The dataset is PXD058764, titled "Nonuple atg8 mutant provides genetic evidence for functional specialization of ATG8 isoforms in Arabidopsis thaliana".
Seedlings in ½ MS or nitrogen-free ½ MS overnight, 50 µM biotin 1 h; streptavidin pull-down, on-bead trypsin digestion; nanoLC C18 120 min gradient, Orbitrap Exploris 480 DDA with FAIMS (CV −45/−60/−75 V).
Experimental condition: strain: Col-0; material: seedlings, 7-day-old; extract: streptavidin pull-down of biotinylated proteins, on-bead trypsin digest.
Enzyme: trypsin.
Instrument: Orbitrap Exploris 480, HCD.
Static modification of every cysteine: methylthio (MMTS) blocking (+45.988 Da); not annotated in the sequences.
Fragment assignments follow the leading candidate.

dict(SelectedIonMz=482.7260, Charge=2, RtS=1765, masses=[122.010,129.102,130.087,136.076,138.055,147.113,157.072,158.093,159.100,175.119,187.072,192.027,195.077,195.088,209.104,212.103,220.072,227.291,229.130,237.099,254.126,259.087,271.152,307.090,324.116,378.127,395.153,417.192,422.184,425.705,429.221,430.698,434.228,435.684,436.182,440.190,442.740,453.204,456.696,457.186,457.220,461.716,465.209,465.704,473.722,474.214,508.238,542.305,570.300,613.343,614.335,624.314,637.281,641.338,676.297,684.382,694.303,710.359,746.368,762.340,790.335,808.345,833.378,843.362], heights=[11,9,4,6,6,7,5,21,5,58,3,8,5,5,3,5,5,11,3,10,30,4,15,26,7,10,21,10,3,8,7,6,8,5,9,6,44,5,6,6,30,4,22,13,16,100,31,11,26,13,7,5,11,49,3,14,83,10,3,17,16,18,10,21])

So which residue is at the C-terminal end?
That is arginine (R).

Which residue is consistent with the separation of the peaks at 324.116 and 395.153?
The gap amounts to 71.037; the matching residue is alanine (A) at residue mass 71.037.

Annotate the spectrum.
parent-NH3²⁺ at 474.214 | y6 at 694.303 | y1 at 175.119 | b6 at 641.338 | y4 at 508.238 | b2-NH3 at 254.126 | b4 at 457.220 | b5 at 570.300 | y2-NH3 at 307.090 | y3 at 395.153 | y1-NH3 at 158.093 | a7 at 762.340 | parent-H2O²⁺ at 473.722 | b7 at 790.335 | b2 at 271.152 | a6 at 613.343 | y5 at 637.281 | a5 at 542.305 | y7-NH3²⁺ at 417.192 | y7-NH3 at 833.378 | y3-NH3 at 378.127 | y7²⁺ at 425.705 | a4 at 429.221 | y2 at 324.116 | b4-NH3 at 440.190 | b6-NH3 at 624.314 | y6-H2O at 676.297 | internal GE at 187.072

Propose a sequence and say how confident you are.
NRGEIACR, confident, 99%

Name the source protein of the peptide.
Methylcrotonoyl-CoA carboxylase subunit alpha, mitochondrial (MCCA, Q42523), residues 45 to 52; number of other genes with the same peptide: 2.

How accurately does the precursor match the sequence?
Using the theoretical m/z of 482.7262, one obtains an error of -0.4 ppm.